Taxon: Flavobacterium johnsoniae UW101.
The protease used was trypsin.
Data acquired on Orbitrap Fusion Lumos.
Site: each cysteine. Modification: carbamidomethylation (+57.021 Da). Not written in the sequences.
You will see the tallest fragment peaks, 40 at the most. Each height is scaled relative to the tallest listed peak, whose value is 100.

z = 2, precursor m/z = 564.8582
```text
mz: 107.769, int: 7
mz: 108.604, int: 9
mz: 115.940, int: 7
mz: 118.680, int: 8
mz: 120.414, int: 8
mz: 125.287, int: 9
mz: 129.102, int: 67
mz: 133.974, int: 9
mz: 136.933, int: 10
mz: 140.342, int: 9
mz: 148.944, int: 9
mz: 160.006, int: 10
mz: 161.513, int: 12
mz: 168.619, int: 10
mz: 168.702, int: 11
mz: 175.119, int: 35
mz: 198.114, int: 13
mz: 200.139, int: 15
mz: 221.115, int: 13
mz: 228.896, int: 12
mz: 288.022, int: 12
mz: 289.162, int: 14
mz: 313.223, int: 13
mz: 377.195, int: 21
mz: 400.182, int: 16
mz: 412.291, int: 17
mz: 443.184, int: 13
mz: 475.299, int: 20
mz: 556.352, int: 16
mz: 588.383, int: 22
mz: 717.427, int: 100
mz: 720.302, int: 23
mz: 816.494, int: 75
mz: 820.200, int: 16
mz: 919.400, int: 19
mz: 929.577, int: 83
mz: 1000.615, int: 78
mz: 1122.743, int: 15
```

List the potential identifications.
1. KALVELTAKR (99%)

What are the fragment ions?
717.427 y6; 929.577 y8; 1000.615 y9; 816.494 y7; 175.119 y1; 588.383 y5; 475.299 y4; 412.291 b4; 200.139 b2; 313.223 b3

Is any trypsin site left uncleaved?
2, on the C-terminal side of K1 and K9.

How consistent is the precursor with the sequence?
The theoretical value, m/z 564.8586, yields a relative error of -0.7 ppm.